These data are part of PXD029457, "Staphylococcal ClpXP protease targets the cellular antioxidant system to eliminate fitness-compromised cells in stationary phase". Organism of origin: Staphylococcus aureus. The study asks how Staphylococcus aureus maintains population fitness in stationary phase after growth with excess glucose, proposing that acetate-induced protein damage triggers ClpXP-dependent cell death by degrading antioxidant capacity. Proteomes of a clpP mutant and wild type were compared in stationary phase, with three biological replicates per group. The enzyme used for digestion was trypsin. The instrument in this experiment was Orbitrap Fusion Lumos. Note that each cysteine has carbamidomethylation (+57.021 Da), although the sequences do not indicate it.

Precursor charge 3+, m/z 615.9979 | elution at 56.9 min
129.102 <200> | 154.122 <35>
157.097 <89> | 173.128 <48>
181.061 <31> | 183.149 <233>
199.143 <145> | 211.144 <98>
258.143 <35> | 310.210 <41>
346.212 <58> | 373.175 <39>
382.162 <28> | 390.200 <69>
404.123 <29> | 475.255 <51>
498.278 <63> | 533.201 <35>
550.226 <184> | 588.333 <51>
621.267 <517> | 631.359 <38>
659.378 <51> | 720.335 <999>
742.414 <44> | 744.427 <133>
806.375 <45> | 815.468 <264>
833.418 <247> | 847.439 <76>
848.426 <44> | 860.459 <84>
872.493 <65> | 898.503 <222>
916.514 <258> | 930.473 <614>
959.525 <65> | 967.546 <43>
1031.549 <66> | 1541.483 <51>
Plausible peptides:
  GVEFK(but)IATPIVACNEK, 80%
Ions assigned:
390.200,y3 +NEK
550.226,y4 +C
621.267,y5 +A
720.335,y6 +V
833.418,y7 +I
930.473,y8 +P
157.097,b2 +GV
744.427,b6
815.468,b7 +A
916.514,b8 +T
373.175,y3-NH3
533.201,y4-NH3
898.503,b8-H2O
498.278,b9-H2O^2
129.102,a2
258.143,a3
183.149,int PI-CO
211.144,int PI
310.210,int PIV
346.212,int FK(but)
404.123,int CNE
475.255,int EFK(but)